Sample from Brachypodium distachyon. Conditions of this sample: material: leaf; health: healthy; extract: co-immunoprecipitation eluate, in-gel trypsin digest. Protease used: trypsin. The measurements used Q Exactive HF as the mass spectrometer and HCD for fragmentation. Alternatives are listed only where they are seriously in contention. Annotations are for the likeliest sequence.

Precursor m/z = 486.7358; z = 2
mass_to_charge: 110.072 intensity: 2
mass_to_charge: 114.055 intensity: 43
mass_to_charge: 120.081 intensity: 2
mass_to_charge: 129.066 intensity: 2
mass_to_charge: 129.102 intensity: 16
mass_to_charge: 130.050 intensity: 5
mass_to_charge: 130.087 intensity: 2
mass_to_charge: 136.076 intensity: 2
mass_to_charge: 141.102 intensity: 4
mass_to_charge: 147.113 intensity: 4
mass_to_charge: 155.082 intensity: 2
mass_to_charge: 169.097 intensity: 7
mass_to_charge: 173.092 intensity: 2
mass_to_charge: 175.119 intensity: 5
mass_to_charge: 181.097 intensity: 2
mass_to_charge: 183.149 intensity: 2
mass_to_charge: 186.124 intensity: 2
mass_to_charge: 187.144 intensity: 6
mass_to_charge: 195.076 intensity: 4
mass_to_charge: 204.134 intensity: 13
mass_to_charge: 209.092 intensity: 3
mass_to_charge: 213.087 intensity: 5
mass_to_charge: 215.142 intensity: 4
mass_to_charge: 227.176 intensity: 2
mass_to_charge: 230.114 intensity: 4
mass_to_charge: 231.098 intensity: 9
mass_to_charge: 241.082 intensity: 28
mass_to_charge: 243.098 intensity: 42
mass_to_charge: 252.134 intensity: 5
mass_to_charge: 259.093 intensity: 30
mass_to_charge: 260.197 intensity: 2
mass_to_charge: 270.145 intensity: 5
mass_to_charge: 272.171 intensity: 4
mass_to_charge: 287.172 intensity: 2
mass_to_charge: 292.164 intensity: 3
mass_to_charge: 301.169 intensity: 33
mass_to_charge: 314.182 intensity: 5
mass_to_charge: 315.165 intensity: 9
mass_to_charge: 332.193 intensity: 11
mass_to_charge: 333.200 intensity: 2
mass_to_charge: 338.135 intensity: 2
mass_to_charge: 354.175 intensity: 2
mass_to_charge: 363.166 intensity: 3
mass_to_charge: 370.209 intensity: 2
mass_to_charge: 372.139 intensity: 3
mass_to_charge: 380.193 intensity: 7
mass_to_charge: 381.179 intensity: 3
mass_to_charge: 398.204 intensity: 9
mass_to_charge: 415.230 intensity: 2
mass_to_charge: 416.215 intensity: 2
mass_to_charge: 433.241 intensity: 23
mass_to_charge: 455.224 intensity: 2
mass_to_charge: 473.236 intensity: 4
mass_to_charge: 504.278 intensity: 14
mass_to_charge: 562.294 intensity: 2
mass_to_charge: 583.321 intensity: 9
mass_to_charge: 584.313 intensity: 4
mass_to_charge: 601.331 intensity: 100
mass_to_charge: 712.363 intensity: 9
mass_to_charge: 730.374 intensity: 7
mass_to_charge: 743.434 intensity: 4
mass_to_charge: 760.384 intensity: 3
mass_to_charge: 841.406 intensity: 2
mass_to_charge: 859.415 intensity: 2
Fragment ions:
y1 +K: 147.113
y2 +G: 204.134
y3 +Q: 332.193
y4 +T: 433.241
y5 +A: 504.278
y6 +P: 601.331
y6++: 301.169
y7 +E: 730.374
y8 +E: 859.415
b1 +[Acetyl]-A: 114.055
b2 +E: 243.098
b3 +E: 372.139
y1-H2O: 129.102
y1-NH3: 130.087
y2-H2O: 186.124
y3-H2O: 314.182
y3-NH3: 315.165
y4-H2O: 415.230
y4-NH3: 416.215
y6-H2O: 583.321
y6-H2O++: 292.164
y7-H2O: 712.363
y8-H2O: 841.406
int. PA-CO: 141.102
int. AT-H2O: 155.082
int. PA: 169.097
int. AT: 173.092
int. TQ: 230.114
int. EE-CO: 231.098
int. EE-H2O: 241.082
int. PAT-H2O: 252.134
int. EE: 259.093
int. PAT: 270.145
int. PATQ: 398.204
int. PATQG: 455.224
Candidate: [Acetyl]-AEEPATQGK
Confidence: confident
PTMs: acetylation on the N-terminus
Chemical formula: C40H65N11O17
Monoisotopic mass: 971.4560 Da
Precursor mass error: +1.1 ppm
Explained intensity: 84%
Cleavages seen: 8 of 8
From protein: Small nuclear ribonucleoprotein Sm D2 (LOC100831115, I1HVJ4)
Protein positions: 2-10
Taxon: Brachypodium distachyon
Measured neutral mass: 971.457 Da
Stretches of unproven order: none